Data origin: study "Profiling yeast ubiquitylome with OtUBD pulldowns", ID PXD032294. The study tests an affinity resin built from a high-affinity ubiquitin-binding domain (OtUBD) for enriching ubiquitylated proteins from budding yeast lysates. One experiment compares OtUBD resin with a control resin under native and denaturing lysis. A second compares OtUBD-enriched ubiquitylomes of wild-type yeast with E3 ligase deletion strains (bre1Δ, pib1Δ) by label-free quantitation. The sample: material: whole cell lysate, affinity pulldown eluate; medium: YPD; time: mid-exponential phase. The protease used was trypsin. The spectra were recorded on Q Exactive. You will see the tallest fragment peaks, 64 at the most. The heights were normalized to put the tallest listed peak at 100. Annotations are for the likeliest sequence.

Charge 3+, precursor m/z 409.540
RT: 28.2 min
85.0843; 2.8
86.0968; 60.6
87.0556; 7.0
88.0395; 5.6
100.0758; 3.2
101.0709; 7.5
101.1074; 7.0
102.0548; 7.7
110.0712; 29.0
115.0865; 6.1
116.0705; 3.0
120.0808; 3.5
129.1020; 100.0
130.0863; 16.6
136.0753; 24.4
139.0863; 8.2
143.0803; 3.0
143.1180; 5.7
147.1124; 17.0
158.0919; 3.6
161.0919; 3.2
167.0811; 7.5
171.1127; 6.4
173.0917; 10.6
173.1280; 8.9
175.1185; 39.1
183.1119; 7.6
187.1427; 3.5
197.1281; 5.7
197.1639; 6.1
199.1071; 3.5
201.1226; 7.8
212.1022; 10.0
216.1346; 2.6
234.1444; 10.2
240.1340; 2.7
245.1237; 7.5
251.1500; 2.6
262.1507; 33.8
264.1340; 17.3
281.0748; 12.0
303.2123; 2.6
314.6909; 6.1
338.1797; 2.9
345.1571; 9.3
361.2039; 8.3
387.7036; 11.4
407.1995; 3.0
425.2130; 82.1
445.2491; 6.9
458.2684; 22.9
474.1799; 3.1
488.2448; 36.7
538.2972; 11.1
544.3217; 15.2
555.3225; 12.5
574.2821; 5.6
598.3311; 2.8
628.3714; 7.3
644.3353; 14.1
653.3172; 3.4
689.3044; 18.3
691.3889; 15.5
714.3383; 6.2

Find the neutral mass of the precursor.
M = (m/z − 1.00728) × 3 = 1225.598 Da.

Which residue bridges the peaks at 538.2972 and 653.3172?
A residue mass of 115.0269, that of aspartate (D), matches the observed gap of 115.0200.

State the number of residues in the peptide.
10 amino acid residues.

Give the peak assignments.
{"imm L/I": 86.0968, "imm D": 88.0395, "imm K": 101.1074, "imm Y": 136.0753, "y1-NH3+": 158.0919, "y1+": 175.1185, "b2-NH3+": 199.1071, "b2+": 216.1346, "y2-NH3+": 245.1237, "y2+": 262.1507, "b6++": 345.1571, "y3-H2O+": 407.1995, "y3+": 425.2130, "internal KDDD": 474.1799, "y4+": 538.2972, "b5+": 574.2821, "y5+": 653.3172, "b6+": 689.3044}

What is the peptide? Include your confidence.
SKKDDDIYSR
ID confidence: 98%
Alternatives: -

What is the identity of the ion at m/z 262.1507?
The ion y2+ accounts for m/z 262.1507: the last 2 residues (SR), charge 1+.

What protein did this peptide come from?
General negative regulator of transcription subunit 5 (NOT5, Q12514), residues 453 to 462.